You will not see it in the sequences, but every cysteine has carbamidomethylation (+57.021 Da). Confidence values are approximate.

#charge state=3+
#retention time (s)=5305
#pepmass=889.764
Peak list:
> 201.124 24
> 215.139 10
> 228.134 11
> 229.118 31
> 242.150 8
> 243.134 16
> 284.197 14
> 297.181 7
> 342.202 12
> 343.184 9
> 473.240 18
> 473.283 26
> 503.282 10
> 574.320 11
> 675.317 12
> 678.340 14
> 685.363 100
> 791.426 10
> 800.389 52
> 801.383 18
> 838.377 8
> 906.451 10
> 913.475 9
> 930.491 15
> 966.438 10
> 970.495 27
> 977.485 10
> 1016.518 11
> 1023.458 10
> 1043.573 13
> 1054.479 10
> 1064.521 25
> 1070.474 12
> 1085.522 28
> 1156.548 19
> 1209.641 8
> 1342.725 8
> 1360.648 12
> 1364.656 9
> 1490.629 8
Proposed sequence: N[Deamidated]LIPFLDMAYQGFADGIDPDGAAVR [95%]
Chemical formula: C120H179N29O38S; Intensity explained: 57%; Bond coverage: 11 of 24; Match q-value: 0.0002; From protein: Aminotransferase (tyrB1, Q0KCH9); Location: 207-231; Organism: Cupriavidus necator; Measured neutral mass: 2666.270 Da; Order not fixed by the main ion series: N1-L2, P4-A9, Y10-Q11, F13-A14, P19-D20, G21-R25
Peak labels: 201.124 a2 | 229.118 b2 | 242.150 internal AAV | 342.202 b3 | 343.184 y7(2+) | 473.240 internal PFLD | 473.283 y5 | 675.317 internal PFLDMA | 685.363 y7 | 800.389 y8 | 913.475 y9 | 970.495 y10 | 1016.518 b9 | 1085.522 y11 | 1360.648 y14 | 1364.656 b12

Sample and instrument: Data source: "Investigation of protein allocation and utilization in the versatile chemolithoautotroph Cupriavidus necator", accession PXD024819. Taxon: Cupriavidus necator H16. Experimental condition: strain: H16 (DSM 428); genome: GCA_000009285.2; material: whole cells; setting: chemostat steady state; medium: minimal medium, ammonium limitation (fructose carbon source); dilution rate: 0.20 per hour. Enzymatic digestion was performed using trypsin. The instrument was Q Exactive HF, and the fragmentation method was HCD.